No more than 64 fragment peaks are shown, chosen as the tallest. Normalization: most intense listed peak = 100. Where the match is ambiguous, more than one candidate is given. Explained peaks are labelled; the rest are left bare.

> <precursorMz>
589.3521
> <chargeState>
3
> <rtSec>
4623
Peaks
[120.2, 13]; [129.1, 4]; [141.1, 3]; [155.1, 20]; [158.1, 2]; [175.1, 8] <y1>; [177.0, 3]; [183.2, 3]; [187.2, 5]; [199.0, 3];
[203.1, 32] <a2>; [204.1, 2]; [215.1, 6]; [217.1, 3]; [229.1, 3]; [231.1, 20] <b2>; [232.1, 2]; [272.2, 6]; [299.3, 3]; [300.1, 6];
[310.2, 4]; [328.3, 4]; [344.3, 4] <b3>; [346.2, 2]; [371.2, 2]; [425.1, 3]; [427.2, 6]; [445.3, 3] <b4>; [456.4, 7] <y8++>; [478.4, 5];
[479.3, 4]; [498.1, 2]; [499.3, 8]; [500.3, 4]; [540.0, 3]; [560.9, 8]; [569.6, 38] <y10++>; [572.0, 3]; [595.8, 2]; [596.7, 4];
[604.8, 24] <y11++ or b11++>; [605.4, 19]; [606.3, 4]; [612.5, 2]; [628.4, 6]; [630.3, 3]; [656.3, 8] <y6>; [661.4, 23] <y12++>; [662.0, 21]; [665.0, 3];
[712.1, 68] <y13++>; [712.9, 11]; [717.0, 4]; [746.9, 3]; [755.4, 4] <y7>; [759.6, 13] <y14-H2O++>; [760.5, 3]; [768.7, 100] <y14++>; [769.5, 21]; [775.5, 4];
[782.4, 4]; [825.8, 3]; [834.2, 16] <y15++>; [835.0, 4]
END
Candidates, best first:
#1 VMLTIAPERVPVATIR, 99%
PTMs: none | Elemental formula: C79H140N22O21S

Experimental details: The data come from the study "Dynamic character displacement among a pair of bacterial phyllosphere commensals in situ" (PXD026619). The study covers Rhizobium sp. Leaf68 and Sphingomonas sp. Leaf257. Digestion protease: trypsin. Which instrument and fragmentation? Orbitrap Fusion and HCD. Low-resolution MS/MS; allow 0.5 m/z on fragment masses.